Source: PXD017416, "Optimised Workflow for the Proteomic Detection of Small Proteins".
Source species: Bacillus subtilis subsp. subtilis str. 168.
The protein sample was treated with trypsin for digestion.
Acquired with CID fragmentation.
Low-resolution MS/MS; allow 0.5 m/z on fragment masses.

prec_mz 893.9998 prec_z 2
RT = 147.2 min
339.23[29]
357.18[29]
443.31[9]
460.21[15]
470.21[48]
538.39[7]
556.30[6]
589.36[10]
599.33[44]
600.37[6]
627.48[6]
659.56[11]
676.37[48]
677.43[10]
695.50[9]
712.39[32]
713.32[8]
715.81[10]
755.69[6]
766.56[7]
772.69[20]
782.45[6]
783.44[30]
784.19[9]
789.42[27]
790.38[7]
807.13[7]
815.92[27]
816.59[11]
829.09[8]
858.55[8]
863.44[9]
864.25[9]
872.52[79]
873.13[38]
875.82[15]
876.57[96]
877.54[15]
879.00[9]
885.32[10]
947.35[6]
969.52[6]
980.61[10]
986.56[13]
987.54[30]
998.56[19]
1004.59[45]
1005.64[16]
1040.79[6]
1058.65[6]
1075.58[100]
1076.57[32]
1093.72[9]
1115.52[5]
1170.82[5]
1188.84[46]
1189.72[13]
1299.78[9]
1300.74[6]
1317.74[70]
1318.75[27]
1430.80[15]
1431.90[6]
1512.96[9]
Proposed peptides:
1. [Carbamyl]-LSLIELAQSISENAKK 0.90
Monoisotopic mass: 1785.9836 Da; Explained intensity: 79%; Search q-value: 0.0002; Species: Bacillus subtilis; Neutral mass: 1785.985 Da; Residues whose order the peaks leave open: N13-K16
Labelled peaks:
- b3-H2O, 339.23
- b3, 357.18
- y4-NH3, 443.31
- y4, 460.21
- b4, 470.21
- y10(2+), 538.39
- y5, 589.36
- b5, 599.33
- b5 isotope, 600.37
- y12(2+), 659.56
- y6, 676.37
- y6 isotope, 677.43
- b6, 712.39
- b6 isotope, 713.32
- y13(2+), 715.81
- y14(2+), 772.69
- b7, 783.44
- y7, 789.42
- y7 isotope, 790.38
- y15-H2O(2+), 807.13
- y15(2+), 815.92
- y8-H2O, 858.55
- y8, 876.57
- y8 isotope, 877.54
- p-H2O(2+), 885.32
- b9-H2O, 980.61
- y9-H2O, 986.56
- y9-NH3, 987.54
- b9, 998.56
- y9, 1004.59
- y9 isotope, 1005.64
- y10-NH3, 1058.65
- y10, 1075.58
- y10 isotope, 1076.57
- b10-H2O, 1093.72
- y11, 1188.84
- y11 isotope, 1189.72
- y12-H2O or a12, 1299.78
- y12, 1317.74
- y12 isotope, 1318.75
- y13, 1430.80
- y13 isotope, 1431.90